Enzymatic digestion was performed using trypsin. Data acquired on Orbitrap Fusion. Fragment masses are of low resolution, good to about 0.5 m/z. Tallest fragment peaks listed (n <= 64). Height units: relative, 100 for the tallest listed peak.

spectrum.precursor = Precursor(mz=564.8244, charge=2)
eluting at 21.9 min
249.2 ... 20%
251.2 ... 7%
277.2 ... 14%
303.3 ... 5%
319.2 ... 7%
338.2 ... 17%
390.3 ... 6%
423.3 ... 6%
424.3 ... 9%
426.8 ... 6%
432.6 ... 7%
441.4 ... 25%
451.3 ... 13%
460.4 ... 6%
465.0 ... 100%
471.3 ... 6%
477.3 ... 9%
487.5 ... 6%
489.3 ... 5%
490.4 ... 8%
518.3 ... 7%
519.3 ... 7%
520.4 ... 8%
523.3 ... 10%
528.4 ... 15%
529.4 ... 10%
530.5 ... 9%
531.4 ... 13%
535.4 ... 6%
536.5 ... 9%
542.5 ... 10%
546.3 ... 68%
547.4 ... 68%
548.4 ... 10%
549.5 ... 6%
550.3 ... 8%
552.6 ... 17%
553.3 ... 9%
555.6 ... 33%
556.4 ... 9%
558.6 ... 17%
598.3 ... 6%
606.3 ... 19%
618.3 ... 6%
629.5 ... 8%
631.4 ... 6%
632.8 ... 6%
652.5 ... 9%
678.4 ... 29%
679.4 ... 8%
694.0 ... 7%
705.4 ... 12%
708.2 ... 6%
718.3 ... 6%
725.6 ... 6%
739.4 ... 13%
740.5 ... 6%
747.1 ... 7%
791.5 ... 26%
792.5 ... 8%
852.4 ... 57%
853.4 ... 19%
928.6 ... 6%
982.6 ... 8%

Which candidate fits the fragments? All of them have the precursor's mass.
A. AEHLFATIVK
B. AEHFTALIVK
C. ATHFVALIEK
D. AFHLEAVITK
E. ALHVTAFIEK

Option A.

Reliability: confident
Marked peaks:
338.2: b(3)
423.3: a(4)
451.3: b(4)
460.4: y(4)
465.0: y(8)(2+)
531.4: y(5)
555.6: p-H2O(2+)
598.3: b(5)
678.4: y(6)
679.4: y(6) 13C
791.5: y(7)
792.5: y(7) 13C
928.6: y(8)
982.6: b(9)